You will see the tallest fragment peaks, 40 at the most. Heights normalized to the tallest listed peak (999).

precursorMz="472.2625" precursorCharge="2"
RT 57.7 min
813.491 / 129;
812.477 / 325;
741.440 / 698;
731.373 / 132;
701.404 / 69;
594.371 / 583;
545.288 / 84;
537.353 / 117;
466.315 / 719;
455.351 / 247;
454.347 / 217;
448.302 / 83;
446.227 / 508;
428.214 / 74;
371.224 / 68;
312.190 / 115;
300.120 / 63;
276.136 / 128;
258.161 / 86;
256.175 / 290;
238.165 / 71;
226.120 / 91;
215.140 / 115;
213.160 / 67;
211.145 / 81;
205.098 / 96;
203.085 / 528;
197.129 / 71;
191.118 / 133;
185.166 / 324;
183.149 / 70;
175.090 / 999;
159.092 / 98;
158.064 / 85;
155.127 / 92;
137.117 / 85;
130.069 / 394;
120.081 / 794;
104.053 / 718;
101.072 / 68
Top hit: MAFGAPLTK[Label:13C(6)15N(2)]
Conf.: 0.99
Modified residues: a heavy SILAC label on K9
Elemental formula: C37[13C]6H70N8[15N]2O11S
Calculated mass: 942.5088 Da
Share of listed intensity explained: 71%
Cleavages seen: 7 of 8
Protein: Short-chain specific acyl-CoA dehydrogenase, mitochondrial (ACADS, P16219)
Location: 298-306
Protein's organism: Homo sapiens
Observed mass: 942.510 Da
Stretches of unproven order: P6-L7
Fragment ions: 104.053 = immonium M, 120.081 = immonium F, 137.117 = y1-H2O, 155.127 = y1, 175.090 = a2, 183.149 = int PL-CO, 197.129 = int LT-H2O, 203.085 = b2, 205.098 = int FG, 211.145 = int PL, 215.140 = int LT, 226.120 = int GAP, 238.165 = y2-H2O, 256.175 = y2, 276.136 = int AFG, 312.190 = int PLT, 371.224 = y7 2+, 448.302 = y4-H2O, 466.315 = y4, 537.353 = y5, 594.371 = y6, 741.440 = y7, 812.477 = y8

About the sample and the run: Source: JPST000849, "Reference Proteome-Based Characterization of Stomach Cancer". Species: Homo sapiens. The digesting enzyme was trypsin. The spectra come from Q Exactive, and fragmentation was by HCD.